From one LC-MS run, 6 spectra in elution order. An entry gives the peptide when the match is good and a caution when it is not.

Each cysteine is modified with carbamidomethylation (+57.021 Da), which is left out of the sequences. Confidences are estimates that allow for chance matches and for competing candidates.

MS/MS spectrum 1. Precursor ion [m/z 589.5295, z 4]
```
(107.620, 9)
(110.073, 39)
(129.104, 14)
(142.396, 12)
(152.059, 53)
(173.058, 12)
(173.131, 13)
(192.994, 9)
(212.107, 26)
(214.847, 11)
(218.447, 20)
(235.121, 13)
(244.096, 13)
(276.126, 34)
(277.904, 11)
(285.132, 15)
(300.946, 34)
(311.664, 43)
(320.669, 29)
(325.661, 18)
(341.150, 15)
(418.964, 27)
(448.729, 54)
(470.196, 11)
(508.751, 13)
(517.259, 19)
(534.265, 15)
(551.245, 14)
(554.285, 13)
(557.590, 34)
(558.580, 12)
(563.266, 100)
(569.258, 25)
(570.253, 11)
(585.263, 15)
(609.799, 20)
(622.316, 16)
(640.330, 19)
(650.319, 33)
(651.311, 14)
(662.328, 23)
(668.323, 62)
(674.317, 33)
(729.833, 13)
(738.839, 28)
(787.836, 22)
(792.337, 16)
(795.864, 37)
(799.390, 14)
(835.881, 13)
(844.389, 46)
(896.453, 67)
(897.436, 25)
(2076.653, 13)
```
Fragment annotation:
- 534.265: y5
- 662.328: y6 +Q
- 799.390: y7 +H
- 896.453: y8 +P
- 448.729: y8++
- 517.259: y9++ +H
- 609.799: y11++ +NA
- 674.317: y12++ +E
- 738.839: y13++ +E
- 795.864: y14++ +N
- 844.389: y15++ +P
- 563.266: y15+++
- 285.132: b5++
- 668.323: b6 +V
- 569.258: b10++
- 508.751: y9-NH3++
- 729.833: y13-H2O++
- 835.881: y15-NH3++
- 551.245: b5-H2O
- 276.126: b5-H2O++
- 650.319: b6-H2O
- 325.661: b6-H2O++
- 640.330: a6
- 585.263: p-NH3++++
- 212.107: int. PN
- 235.121: int. HP
- 244.096: int. NE
- 341.150: int. PNE
- 470.196: int. PNEE
- 110.073: imm. H
First choice: W[Oxidation]ATHGVPNEENAHPHQSQSGR
Reliability: 0.65
Alternative assignments: WATH[Oxidation]GVPNEENAHPHQSQSGR (confidence 0.05); something unlisted (confidence 0.30)
Measured neutral mass: 2354.089 Da

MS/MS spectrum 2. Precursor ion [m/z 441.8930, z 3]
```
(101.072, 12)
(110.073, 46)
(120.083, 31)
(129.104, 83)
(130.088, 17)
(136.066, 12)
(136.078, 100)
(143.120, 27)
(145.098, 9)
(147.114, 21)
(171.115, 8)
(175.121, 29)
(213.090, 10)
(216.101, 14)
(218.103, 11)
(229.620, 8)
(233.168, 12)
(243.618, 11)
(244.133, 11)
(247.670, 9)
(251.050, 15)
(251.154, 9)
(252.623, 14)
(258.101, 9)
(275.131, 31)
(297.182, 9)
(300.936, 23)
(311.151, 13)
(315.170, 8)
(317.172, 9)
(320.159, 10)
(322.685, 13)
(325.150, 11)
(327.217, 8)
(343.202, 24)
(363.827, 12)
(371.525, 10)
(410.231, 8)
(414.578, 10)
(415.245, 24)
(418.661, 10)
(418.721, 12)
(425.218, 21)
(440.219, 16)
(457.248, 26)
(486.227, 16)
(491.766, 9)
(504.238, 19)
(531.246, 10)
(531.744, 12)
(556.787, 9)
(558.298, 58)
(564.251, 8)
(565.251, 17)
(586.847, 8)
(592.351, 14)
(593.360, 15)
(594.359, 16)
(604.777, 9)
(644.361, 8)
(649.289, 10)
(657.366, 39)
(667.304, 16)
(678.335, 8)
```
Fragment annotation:
- 147.114: y1 +K
- 244.133: y2 +N[Ammonia-loss]
- 343.202: y3 +V
- 457.248: y4 +N
- 558.298: y5 +T
- 657.366: y6 +V
- 275.131: b2 +HH
- 504.238: b4 +QT
- 252.623: b4++
- 667.304: b5 +Y
- 129.104: y1-H2O
- 130.088: y1-NH3
- 440.219: y4-NH3
- 486.227: b4-H2O
- 243.618: b4-H2O++
- 649.289: b5-H2O
- 325.150: b5-H2O++
- 315.170: int. VTN
- 101.072: imm. Q
- 110.073: imm. H
- 136.078: imm. Y
First choice: HHQTYVTNVN[Ammonia-loss]K
Reliability: 0.60
Alternative assignments: HHQTYVTN[Ammonia-loss]VNK (confidence 0.15); something unlisted (confidence 0.25)
Measured neutral mass: 1322.657 Da

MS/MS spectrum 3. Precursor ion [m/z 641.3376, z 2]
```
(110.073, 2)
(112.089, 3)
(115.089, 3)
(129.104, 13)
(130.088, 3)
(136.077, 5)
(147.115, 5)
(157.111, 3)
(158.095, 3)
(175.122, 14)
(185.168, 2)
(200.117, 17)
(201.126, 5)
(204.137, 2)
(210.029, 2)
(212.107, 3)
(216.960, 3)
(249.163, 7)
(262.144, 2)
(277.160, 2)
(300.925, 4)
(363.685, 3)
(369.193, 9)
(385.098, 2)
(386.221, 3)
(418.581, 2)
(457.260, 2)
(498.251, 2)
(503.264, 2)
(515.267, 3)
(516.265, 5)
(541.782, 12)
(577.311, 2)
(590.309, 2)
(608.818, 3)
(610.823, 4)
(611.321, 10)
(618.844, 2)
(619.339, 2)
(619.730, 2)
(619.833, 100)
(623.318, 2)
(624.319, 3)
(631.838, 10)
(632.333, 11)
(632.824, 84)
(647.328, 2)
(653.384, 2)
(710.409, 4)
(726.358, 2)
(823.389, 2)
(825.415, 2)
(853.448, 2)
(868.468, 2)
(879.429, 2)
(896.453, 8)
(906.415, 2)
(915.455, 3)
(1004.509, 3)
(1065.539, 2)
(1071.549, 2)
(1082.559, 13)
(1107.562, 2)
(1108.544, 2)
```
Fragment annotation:
- 175.122: y1 +R
- 386.221: y3 +PN
- 457.260: y4 +A
- 653.384: y6 +PV
- 710.409: y7 +G
- 1082.559: y11
- 541.782: y11++
- 200.117: b1 +[Carbamyl]-R
- 825.415: b8
- 896.453: b9 +A
- 1107.562: b11 +PN
- 157.111: y1-H2O
- 158.095: y1-NH3
- 369.193: y3-NH3
- 1065.539: y11-NH3
- 879.429: b9-NH3
- 632.333: p-H2O++
- 632.824: p-NH3++
- 212.107: int. PN
- 112.089: imm. R-NH3
First choice: [Carbamyl]-RPGSMGPVAPNR
Reliability: 0.35
Alternative assignments: something unlisted (confidence 0.65)
Measured neutral mass: 1280.661 Da

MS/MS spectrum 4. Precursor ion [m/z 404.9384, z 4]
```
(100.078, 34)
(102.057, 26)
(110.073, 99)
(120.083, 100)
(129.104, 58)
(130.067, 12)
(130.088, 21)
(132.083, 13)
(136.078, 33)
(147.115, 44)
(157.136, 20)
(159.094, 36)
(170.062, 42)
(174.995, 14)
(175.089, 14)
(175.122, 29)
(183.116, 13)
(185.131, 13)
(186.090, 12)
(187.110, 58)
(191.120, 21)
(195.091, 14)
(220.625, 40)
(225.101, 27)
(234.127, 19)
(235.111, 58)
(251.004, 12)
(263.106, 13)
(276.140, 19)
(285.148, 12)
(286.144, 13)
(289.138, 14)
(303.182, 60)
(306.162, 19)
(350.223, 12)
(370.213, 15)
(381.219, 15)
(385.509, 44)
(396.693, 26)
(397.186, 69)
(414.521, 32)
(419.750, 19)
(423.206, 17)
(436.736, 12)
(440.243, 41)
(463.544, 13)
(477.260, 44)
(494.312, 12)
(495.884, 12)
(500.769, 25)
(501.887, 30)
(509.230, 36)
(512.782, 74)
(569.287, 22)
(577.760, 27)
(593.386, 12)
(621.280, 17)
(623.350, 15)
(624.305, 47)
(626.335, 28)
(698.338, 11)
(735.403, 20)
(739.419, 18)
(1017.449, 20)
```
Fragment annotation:
- 175.122: y1 +R
- 303.182: y3 +GA
- 440.243: y4 +H
- 220.625: y4++
- 569.287: y5 +E
- 285.148: y5++
- 698.338: y6 +E
- 423.206: y7++ +F
- 1017.449: y9 +GD
- 509.230: y9++
- 577.760: y10++ +H
- 385.509: y10+++
- 621.280: y11++ +S
- 414.521: y11+++
- 463.544: y12+++ +F
- 501.887: y13+++ +N[Deamidated]
- 276.140: y5-H2O++
- 102.057: imm. E
- 110.073: imm. H
- 120.083: imm. F
First choice: LN[Deamidated]FSHGDFEEHGAR
Reliability: 0.98
Measured neutral mass: 1615.724 Da; Residues the ladder does not order: G6-D7, G12-A13

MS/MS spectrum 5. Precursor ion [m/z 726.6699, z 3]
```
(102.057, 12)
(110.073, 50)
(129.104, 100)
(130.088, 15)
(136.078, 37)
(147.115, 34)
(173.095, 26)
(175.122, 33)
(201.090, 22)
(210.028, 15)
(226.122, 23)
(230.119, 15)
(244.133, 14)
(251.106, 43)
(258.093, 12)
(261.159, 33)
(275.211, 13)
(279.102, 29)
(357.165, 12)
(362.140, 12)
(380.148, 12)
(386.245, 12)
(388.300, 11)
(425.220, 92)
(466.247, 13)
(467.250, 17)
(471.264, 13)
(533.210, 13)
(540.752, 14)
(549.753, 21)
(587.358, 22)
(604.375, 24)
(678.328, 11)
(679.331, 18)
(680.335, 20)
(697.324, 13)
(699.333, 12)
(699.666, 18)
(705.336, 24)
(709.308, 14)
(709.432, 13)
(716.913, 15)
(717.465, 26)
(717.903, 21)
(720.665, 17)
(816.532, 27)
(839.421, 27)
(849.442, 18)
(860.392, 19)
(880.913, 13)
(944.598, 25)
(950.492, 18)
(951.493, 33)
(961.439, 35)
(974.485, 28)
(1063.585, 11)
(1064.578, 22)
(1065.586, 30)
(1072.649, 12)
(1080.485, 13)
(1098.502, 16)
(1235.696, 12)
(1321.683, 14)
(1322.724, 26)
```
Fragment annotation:
- 147.115: y1 +K
- 261.159: y2 +N
- 697.324: y6
- 860.392: y7 +Y
- 961.439: y8 +T
- 1098.502: y9 +H
- 549.753: y9++
- 880.913: y14++
- 533.210: b4
- 540.752: b8++
- 129.104: y1-H2O
- 130.088: y1-NH3
- 244.133: y2-NH3
- 705.336: p-CH4SO+++
- 720.665: p-H2O+++
- 102.057: imm. E
- 110.073: imm. H
- 136.078: imm. Y
First choice: [Formyl]-M[Oxidation]NKDWYVVHTYSGYENK
Reliability: 0.85
Alternative assignments: something unlisted (confidence 0.15)
Source protein: Transcription termination/antitermination protein NusG (nusG, A0A1D2L4X2); Measured neutral mass: 2176.988 Da; Residues the ladder does not order: M1-K3, W5-V8, S12-E15

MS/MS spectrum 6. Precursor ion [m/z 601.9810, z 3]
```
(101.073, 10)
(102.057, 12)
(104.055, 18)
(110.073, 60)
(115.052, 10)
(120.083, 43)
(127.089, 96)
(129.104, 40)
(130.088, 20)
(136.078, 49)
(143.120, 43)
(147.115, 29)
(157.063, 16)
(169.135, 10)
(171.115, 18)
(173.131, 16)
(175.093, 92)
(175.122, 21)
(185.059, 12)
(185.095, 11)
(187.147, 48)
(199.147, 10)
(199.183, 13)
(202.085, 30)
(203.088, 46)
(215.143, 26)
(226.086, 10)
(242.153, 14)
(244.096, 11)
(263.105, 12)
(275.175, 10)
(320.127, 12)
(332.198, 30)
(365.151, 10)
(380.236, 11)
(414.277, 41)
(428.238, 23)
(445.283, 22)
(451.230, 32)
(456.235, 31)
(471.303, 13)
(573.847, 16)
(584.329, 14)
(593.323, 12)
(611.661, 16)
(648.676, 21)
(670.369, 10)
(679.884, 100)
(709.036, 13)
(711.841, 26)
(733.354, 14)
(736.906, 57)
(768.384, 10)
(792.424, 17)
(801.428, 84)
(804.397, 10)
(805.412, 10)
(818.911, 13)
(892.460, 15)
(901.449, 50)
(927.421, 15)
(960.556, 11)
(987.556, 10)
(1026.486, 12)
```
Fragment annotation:
- 147.115: y1 +K
- 275.175: y3 +GA
- 332.198: y4 +G
- 445.283: y5 +I
- 573.847: y11++
- 679.884: y13++ +PD
- 736.906: y14++ +N
- 801.428: y15++ +E
- 203.088: b2 +AM
- 129.104: y1-H2O
- 130.088: y1-NH3
- 792.424: y15-H2O++
- 175.093: a2
- 102.057: imm. E
- 104.055: imm. M
- 120.083: imm. F
First choice: AMENPDRP[Oxidation]FTAIIGGAK
Reliability: 0.30
Alternative assignments: AMENP[Oxidation]DRPFTAIIGGAK (confidence 0.05); something unlisted (confidence 0.65)
Measured neutral mass: 1802.921 Da

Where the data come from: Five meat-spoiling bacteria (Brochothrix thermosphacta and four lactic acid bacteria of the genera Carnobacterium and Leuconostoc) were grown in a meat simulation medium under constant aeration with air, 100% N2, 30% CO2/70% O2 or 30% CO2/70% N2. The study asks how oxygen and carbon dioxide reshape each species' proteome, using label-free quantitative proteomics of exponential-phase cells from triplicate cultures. Conditions of this sample: material: bacterial cells; medium: meat simulation medium; time: exponential growth phase. enzyme=trypsin. Which instrument and fragmentation? Q Exactive HF-X and HCD.